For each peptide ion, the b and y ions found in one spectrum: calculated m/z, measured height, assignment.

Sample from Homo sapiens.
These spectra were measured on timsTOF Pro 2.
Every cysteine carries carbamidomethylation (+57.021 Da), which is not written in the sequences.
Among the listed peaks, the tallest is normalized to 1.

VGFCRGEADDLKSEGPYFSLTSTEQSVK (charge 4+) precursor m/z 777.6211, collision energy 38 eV
(304.1656 0.23) <b3>
(310.6523 0.39) <b5++>
(333.2133 0.53) <y3>
(439.2029 0.54) <b8++>
(440.2245 0.29) <y8++>
(461.2718 0.21) <y4>
(496.7164 0.78) <b9++>
(496.7666 0.41) <y9++>
(554.2299 0.34) <b10++>
(590.3144 0.30) <y5>
(610.7719 0.48) <b11++>
(620.2973 0.37) <b5>
(677.3188 0.21) <b6>
(691.3621 0.28) <y6>
(718.3354 0.64) <b13++>
(778.3941 0.60) <y7>
(782.8566 0.30) <b14++>
(806.3614 0.18) <b7>
(811.3674 0.69) <b15++>
(879.4418 1.00) <y8>
(880.4229 0.34) <y16++>
(941.4254 0.20) <b17++>
(992.4254 0.43) <b9>
(992.5259 0.48) <y9>
(1001.0124 0.33) <y18++>
(1014.9597 0.21) <b18++>
(1058.4757 0.39) <b19++>
(1079.5579 0.10) <y10>
(1107.4524 0.34) <b10>
(1115.0177 0.52) <b20++>
(1116.0393 0.55) <y20++>
(1220.5365 0.29) <b11>
(1226.6263 0.08) <y11>
(1244.5900 0.21) <y23++>
(1259.5814 0.25) <b23++>
(1348.6315 0.10) <b12>
(1672.8065 0.20) <y15>

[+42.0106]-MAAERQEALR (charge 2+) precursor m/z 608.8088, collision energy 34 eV
(288.2030 1.00) <y2>
(445.1751 0.80) <b4>
(601.2762 0.16) <b5>
(772.4424 0.90) <y6>
(901.4850 0.36) <y7>
(929.4146 0.54) <b8>
(1042.4987 0.46) <b9>

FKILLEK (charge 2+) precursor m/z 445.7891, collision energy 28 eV
(276.1707 0.69) <b2>
(389.2395 0.48) <y3>
(389.2547 0.98) <b3>
(502.3235 1.00) <y4>
(502.3388 0.27) <b4>
(615.4076 0.66) <y5>
(615.4229 0.10) <b5>
(743.5026 0.11) <y6>
(744.4655 0.54) <b6>

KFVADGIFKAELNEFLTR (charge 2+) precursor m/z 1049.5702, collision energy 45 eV
(276.1707 1.00) <b2>
(446.2762 0.46) <b4>
(536.3191 0.38) <y4>
(561.3031 0.39) <b5>
(665.3617 0.68) <y5>
(731.4086 0.12) <b7>
(1006.5720 0.12) <b9>
(1021.5313 0.49) <y8>
(1077.6091 0.73) <b10>
(1092.5684 0.13) <y9>
(1206.6517 0.48) <b11>
(1220.6633 0.46) <y10>
(1367.7318 0.27) <y11>
(1537.8373 0.14) <y13>
(1652.8643 0.27) <y14>

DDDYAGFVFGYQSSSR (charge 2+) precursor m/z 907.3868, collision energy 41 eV
(346.0881 0.15) <b3>
(436.2150 0.37) <y4>
(509.1514 0.15) <b4>
(564.2736 0.39) <y5>
(580.1885 0.37) <b5>
(637.2100 0.17) <b6>
(727.3369 0.25) <y6>
(784.2784 0.13) <b7>
(784.3584 0.24) <y7>
(883.3469 0.16) <b8>
(931.4268 0.69) <y8>
(1030.4952 0.08) <y9>
(1087.4368 0.06) <b10>
(1177.5636 0.15) <y10>
(1234.5851 1.00) <y11>
(1305.6222 0.28) <y12>

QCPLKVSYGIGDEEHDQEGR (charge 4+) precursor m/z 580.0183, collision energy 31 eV
(361.1830 0.25) <y3>
(371.1674 0.17) <y6++>
(386.1493 0.34) <b3>
(435.6887 0.81) <y7++>
(489.2416 0.60) <y4>
(500.2100 0.15) <y8++>
(557.7234 0.31) <y9++>
(586.2341 0.77) <y10++>
(602.3132 0.68) <b11++>
(604.2686 0.40) <y5>
(642.7762 0.75) <y11++>
(671.2869 1.00) <y12++>
(741.3275 0.14) <y6>
(752.8186 0.34) <y13++>
(796.3346 0.38) <y14++>
(813.4287 0.44) <b7>
(870.3701 0.31) <y7>
(909.9163 0.28) <y16++>
(966.4583 0.44) <y17++>
(999.4126 0.08) <y8>
(1171.4611 0.07) <y10>

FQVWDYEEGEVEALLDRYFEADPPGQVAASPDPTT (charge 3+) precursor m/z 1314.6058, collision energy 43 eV
(318.1660 0.29) <y3>
(530.2457 0.81) <y5>
(617.2777 0.55) <y6>
(688.3148 0.22) <y7>
(759.3519 0.10) <y8>
(1097.4574 0.09) <b8>
(1140.5531 0.09) <y12>
(1195.5524 0.65) <b19++>
(1237.6060 0.40) <y13>
(1260.0737 0.58) <b20++>
(1295.5923 0.21) <b21++>
(1353.1057 1.00) <b22++>
(1401.6321 0.26) <b23++>
(1478.6692 0.21) <b25++>
(1552.7125 0.24) <y16>
(1592.2328 0.19) <b27++>
(1627.7513 0.09) <b28++>
(1695.7537 0.10) <b14>
(1699.7810 0.36) <y17>

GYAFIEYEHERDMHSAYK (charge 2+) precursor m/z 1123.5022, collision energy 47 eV
(310.1761 0.44) <y2>
(605.3042 1.00) <y5>
(736.3447 0.28) <y6>
(844.3876 0.31) <b7>
(1565.6802 0.28) <y12>

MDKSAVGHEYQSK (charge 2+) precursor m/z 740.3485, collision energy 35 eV
(362.2034 0.28) <y3>
(375.1697 0.30) <b3>
(462.2017 0.24) <b4>
(525.2667 0.19) <y4>
(533.2388 0.20) <b5>
(632.3073 0.19) <b6>
(689.3287 0.50) <b7>
(848.3897 1.00) <y7>
(947.4581 0.50) <y8>
(955.4302 0.12) <b9>
(1018.4952 0.27) <y9>
(1105.5272 0.33) <y10>
(1118.4935 0.20) <b10>